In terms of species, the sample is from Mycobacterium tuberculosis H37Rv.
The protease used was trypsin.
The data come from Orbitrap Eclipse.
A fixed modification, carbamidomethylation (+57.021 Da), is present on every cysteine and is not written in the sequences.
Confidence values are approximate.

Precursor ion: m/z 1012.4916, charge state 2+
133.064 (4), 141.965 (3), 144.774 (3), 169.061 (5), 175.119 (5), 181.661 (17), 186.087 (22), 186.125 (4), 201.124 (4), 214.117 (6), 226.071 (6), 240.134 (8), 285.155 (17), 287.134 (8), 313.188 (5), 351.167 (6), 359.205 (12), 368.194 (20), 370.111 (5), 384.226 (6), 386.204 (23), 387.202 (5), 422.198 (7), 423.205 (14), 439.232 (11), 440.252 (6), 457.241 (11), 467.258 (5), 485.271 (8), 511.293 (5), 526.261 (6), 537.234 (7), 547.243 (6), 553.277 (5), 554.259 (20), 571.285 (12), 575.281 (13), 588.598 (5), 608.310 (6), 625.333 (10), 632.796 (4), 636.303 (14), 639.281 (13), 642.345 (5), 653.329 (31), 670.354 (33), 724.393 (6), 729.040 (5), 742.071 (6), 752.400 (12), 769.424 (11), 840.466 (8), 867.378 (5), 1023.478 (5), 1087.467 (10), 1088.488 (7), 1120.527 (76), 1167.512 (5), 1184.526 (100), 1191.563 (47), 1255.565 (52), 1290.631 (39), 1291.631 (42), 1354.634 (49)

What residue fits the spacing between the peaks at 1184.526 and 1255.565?
Gap: 71.039 | Match: alanine (A) | Residue mass: 71.037

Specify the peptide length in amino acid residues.
The peptide has 19 residues.

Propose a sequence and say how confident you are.
ANVTANVVAPGYIDTDM(+15.99)TR - 0.99

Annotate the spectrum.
{"1184.526": "y10", "1120.527": "y10-CH4SO", "1255.565": "y11", "1354.634": "y12", "1191.563": "y11-CH4SO", "1291.631": "y12-CH4SO M+1", "1290.631": "y12-CH4SO", "670.354": "b7", "653.329": "b7-NH3", "386.204": "b4", "186.087": "b2", "554.259": "b6-NH3", "368.194": "b4-H2O", "285.155": "b3", "423.205": "y3", "639.281": "y5", "575.281": "y5-CH4SO", "752.400": "b8-NH3", "571.285": "b6", "359.205": "y3-CH4SO", "439.232": "b5-H2O", "769.424": "b8", "457.241": "b5", "1087.467": "y9", "840.466": "b9", "287.134": "int(TAN)", "384.226": "int(ANVV)", "214.117": "int(NV)", "1023.478": "y9-CH4SO", "1167.512": "y10-NH3", "313.188": "int(NVV)", "553.277": "b6-H2O", "175.119": "y1", "169.061": "b2-NH3", "201.124": "int(VT)", "186.125": "int(NV-CO)"}

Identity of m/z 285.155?
m/z: 285.155 | Ion: b3 | Description: the first 3 residues (ANV), charge 1+

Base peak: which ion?
The annotation at m/z 1184.526 is y10, which stands for the last 10 residues (PGYIDTDMTR), charge 1+.

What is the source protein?
3-oxoacyl-[acyl-carrier-protein] reductase MabA (mabA, P9WGT3), residues 174 to 192.

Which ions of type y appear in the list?
y1, y3, y5, y9, y10, y11 and y12.